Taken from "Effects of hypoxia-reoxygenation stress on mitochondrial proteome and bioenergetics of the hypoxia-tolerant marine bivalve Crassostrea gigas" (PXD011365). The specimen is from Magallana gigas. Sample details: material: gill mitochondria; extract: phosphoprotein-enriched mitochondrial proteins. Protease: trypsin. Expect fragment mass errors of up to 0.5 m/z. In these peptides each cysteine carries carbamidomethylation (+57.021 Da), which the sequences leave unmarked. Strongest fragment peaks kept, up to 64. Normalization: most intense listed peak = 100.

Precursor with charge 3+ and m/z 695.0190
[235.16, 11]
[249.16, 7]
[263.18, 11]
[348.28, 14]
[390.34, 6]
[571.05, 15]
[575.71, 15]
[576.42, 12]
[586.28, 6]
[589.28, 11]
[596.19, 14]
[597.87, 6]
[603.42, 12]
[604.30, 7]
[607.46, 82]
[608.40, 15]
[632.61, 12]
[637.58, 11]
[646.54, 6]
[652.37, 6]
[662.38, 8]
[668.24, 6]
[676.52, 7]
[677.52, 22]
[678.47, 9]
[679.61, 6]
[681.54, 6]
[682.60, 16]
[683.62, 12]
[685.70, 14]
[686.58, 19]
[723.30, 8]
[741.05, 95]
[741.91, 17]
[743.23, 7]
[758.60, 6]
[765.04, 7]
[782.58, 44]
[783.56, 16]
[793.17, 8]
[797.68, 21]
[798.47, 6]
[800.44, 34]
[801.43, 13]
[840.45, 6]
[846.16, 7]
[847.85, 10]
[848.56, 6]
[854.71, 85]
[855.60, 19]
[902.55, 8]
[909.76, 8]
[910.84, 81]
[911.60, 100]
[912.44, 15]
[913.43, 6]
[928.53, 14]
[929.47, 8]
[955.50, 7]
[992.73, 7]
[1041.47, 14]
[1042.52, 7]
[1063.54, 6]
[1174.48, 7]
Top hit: VYINLPNVHYFGVDYNR (near certain, 99%)
Modifications: none
Molecular formula: C98H139N25O26
Calculated monoisotopic mass: 2082.0323 Da
Error: +1.4 ppm
Matched intensity: 39%
Residues whose order the peaks leave open: P6-Y10, G12-R17
Peak identities: {"235.16": "a2", "263.18": "b2", "348.28": "a3", "603.42": "b5", "607.46": "b10²⁺", "723.30": "y6", "741.05": "y12²⁺", "797.68": "y13²⁺", "854.71": "y14²⁺", "910.84": "y15²⁺", "992.73": "y16²⁺"}